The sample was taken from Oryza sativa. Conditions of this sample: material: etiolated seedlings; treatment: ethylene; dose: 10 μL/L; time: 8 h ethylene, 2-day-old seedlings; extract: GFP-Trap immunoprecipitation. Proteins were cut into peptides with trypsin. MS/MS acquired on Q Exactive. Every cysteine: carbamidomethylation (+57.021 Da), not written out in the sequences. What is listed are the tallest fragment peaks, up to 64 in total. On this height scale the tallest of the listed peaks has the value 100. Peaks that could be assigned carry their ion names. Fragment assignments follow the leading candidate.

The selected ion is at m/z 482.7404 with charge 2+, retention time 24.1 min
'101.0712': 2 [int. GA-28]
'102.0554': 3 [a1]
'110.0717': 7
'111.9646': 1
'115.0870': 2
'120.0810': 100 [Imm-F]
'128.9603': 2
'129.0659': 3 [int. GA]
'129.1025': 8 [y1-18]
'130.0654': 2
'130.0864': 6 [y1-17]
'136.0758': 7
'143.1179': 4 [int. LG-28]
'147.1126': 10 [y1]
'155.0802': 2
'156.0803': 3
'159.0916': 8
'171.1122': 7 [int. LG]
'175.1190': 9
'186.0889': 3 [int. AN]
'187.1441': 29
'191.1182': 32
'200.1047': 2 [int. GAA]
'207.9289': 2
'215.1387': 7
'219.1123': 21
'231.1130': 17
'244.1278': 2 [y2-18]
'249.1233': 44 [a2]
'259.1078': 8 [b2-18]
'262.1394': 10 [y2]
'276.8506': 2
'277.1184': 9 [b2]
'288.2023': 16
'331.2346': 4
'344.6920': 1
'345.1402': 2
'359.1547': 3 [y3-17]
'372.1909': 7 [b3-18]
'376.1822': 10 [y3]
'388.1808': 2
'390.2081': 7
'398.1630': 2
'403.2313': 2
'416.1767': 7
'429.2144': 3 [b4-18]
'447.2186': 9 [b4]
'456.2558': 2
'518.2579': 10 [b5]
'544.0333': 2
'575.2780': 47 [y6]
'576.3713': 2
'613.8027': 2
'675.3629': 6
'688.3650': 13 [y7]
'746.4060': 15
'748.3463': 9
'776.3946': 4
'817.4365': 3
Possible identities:
1. EFLGAANDK [secure]
PTMs: none | Elemental formula: C42H65N11O15 | Mass error: +0.1 ppm | Intensity explained: 58% | Cleavages seen: 7 of 8 | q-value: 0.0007 | Precursor neutral mass: 963.466 Da
Likely co-fragmented peptide: FAAGTDAIAK, 2+, precursor 482.76. Ions: b2 219.1123, y3 331.2346, y7 675.3629, y8 746.4060, y9 817.4365